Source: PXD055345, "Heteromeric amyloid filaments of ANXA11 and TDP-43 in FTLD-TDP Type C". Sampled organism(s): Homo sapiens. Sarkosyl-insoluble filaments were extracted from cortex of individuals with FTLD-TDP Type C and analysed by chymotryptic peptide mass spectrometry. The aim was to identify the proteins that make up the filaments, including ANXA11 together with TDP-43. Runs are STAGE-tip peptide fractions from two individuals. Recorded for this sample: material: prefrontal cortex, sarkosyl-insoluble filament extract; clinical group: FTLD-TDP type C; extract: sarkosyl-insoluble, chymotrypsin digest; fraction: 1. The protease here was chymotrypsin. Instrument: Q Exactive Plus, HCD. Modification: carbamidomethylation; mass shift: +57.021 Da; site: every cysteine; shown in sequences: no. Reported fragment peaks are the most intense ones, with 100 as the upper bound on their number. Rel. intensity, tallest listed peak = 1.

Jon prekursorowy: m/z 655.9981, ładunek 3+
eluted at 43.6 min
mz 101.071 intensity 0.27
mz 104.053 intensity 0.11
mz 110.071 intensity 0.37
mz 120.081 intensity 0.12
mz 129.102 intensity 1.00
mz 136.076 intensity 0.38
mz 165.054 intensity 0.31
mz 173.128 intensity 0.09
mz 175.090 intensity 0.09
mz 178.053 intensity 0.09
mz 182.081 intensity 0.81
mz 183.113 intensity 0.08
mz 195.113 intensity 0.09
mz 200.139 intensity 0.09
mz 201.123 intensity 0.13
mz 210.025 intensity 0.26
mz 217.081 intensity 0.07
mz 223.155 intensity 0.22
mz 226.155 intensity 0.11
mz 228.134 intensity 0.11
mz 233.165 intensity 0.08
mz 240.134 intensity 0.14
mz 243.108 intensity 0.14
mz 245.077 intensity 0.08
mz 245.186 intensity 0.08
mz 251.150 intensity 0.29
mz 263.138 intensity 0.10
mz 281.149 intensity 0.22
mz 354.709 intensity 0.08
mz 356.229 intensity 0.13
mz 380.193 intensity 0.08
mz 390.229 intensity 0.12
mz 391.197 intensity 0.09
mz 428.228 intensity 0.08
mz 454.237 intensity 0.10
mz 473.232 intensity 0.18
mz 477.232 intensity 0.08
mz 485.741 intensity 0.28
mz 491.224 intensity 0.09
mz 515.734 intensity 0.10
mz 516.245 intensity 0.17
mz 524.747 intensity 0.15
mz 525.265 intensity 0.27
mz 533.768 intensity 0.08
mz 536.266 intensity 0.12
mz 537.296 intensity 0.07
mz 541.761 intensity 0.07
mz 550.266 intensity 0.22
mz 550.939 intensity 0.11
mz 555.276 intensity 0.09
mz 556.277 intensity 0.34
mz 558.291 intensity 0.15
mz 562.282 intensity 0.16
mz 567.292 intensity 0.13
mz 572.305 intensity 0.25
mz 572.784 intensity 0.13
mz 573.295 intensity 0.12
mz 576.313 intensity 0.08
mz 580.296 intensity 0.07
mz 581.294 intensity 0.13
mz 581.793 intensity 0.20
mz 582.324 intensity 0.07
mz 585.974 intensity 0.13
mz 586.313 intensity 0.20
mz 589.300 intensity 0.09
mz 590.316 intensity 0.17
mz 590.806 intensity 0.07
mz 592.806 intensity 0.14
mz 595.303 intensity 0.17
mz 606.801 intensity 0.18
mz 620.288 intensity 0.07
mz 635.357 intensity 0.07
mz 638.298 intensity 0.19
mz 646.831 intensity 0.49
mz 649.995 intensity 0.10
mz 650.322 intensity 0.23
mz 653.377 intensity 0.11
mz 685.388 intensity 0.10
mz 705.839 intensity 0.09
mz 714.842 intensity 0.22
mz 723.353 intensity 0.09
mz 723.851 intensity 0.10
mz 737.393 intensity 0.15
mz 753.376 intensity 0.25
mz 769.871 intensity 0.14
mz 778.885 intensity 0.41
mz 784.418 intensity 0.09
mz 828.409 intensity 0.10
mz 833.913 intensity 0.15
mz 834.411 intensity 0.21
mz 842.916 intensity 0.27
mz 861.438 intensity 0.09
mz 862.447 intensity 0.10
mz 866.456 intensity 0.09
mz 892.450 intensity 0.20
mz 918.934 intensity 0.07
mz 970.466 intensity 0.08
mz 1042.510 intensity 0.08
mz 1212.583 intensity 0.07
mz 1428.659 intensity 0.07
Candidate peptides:
1. KPNNKAMADELSEKQVY selected as M+1 (prob. 99%)
PTMs: none
Elemental formula: C84H137N23O29S
Calculated mass: 1963.9673 Da
Explained intensity: 40%
Bond coverage: 14 of 16
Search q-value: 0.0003
Protein match: Caveolin-1 (CAV1, Q03135)
Peaks accounted for:
Q immonium 101.071
M immonium 104.053
Y immonium 136.076
y1 182.081
b2 226.155
y2-H2O 263.138
y2 281.149
int(KQV) 356.229
y3-H2O 391.197
b8++ 428.228
b4 454.237
int(SEKQ) 473.232
b9-NH3++ 477.232
b9++ 485.741
y4 537.296
b10-NH3++ 541.761
b10++ 550.266
b11++ 606.801
b6-H2O 635.357
prec-NH3+++ 649.995
b12++ 650.322
b6 653.377
b13-H2O++ 705.839
b13++ 714.842
y6 753.376
b14-H2O++ 769.871
b14++ 778.885
b7 784.418
b15-H2O++ 833.913
b15-NH3++ 834.411
b15++ 842.916
y7 866.456
b16++ 892.450
y16++ 918.934
b9 970.466
b11 1212.583
b13 1428.659